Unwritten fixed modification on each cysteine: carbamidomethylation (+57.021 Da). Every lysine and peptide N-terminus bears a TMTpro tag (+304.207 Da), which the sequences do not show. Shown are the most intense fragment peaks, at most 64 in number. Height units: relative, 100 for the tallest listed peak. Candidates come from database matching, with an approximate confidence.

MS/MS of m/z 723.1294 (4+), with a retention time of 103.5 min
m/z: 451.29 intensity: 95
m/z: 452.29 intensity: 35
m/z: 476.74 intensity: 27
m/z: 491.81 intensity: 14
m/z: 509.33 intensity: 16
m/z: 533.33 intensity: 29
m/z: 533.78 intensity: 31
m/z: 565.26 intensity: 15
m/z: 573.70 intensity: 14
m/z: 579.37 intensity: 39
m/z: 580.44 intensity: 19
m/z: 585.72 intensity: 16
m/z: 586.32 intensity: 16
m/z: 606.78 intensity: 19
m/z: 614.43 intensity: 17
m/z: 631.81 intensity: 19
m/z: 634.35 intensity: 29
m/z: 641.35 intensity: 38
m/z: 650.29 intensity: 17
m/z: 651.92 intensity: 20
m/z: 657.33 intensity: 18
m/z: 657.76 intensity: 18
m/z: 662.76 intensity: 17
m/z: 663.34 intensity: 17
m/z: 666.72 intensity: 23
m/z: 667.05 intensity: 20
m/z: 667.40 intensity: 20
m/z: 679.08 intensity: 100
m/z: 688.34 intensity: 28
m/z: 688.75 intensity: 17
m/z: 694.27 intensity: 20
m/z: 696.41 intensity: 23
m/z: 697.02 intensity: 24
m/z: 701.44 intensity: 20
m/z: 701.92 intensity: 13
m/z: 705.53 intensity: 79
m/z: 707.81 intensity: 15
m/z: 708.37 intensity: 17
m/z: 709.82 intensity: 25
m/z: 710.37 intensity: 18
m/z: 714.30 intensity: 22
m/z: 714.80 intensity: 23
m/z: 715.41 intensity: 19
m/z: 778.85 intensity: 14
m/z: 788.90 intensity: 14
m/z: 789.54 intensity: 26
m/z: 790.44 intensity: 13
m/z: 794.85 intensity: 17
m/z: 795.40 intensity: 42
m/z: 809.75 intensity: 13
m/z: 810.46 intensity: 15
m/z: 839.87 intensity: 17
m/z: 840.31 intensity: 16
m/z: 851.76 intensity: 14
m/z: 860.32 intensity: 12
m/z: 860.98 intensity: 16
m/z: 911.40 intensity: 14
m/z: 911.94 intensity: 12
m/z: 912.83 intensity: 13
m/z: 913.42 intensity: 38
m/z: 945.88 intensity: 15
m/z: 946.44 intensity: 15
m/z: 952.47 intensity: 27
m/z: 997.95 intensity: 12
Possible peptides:
1) NLDAAYLFTQFMTSSTSQQK 0.99
Modifications: only the fixed ones; Molecular formula: C116[13C]14H203N27[15N]4O40S; Calculated mass: 2888.4875 Da; Precursor mass error: +0.3 ppm; Bond coverage: 7 of 19; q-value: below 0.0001; Taxon: Streptomyces formicae
Fragment matches:
y1	451.29
b11^2+	795.40
y2	579.37
y13^2+	913.42
y1 iso1	452.29
b6	952.47
y2 iso1	580.44
y11^2+	788.90
b15^2+	997.95

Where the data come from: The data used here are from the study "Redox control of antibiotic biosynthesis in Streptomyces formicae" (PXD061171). Source organism: Streptomyces formicae. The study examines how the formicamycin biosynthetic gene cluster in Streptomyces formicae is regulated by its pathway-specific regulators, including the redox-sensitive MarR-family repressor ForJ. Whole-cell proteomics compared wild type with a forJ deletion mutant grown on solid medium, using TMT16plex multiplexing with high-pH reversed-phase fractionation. Sample details: material: whole-cell biomass; medium: SFM agar; time: 5 days growth. Proteolysis: trypsin. Instrument: Orbitrap Eclipse, CID. MS2 resolution: low (0.5 m/z tolerance).